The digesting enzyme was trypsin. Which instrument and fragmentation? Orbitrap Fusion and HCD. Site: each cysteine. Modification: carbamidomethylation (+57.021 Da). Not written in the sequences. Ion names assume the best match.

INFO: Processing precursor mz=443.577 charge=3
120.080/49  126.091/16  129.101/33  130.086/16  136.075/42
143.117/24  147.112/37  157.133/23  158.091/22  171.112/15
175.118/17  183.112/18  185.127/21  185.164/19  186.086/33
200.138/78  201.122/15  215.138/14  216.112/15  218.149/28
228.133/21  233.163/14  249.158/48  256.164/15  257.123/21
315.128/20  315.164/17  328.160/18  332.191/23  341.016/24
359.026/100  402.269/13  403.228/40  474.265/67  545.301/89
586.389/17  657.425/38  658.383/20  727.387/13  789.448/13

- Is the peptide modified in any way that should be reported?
  No, none to report.

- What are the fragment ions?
  y1 = 147.112, y2 = 218.149, y3 = 332.191, y4 = 403.228, y5 = 474.265, y6 = 545.301, y7 = 658.383, b2 = 186.086, b3 = 315.128, y1-H2O = 129.101, y1-NH3 = 130.086, y2-H2O = 200.138, y2-NH3 = 201.122, y3-NH3 = 315.164, a2 = 158.091, int AAL = 256.164, int AAN = 257.123, int AAAN = 328.160

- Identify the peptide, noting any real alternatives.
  {"NAELTAALAAANAK": 0.99}

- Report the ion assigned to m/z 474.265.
  The identity of the m/z 474.265 peak is y5: the last 5 residues (AANAK), charge 1+.